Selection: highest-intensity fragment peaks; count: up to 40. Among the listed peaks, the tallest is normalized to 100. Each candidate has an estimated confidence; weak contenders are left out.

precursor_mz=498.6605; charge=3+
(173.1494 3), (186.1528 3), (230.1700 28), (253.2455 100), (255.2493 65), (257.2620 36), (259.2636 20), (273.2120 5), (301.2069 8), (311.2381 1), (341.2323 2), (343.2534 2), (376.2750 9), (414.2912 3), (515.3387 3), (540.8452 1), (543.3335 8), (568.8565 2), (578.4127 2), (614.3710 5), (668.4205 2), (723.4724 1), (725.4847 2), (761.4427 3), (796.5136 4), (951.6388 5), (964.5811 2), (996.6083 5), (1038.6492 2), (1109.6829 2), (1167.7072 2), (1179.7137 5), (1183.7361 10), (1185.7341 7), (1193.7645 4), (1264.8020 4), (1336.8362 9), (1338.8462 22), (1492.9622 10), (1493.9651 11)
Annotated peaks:
376.2750,y1
951.6388,y4
540.8452,y5(2+)
1193.7645,y6
301.2069,b1
414.2912,b2
543.3335,b3
614.3710,b4
761.4427,b5
273.2120,a1
515.3387,a3
1493.9651,precursor
230.1700,intact tag
Assignment: (tmt)-ALEAFK(tmt)K(tmt)
Est. probability: 0.90
Chemical formula: C62[13C]12H123N12[15N]3O16; Calculated mass: 1492.9586 Da; Explained intensity: 22%; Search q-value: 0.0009; Observed mass: 1492.960 Da; Residues whose order the peaks leave open: none

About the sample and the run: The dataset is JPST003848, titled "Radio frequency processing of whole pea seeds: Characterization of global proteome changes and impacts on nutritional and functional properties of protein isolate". The sample comes from Lathyrus oleraceus subsp. oleraceus. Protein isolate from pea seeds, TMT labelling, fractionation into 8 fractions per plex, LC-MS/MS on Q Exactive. The sample: material: seed protein isolate. Cleavage enzyme: trypsin. The experiment used Q Exactive as its mass spectrometer.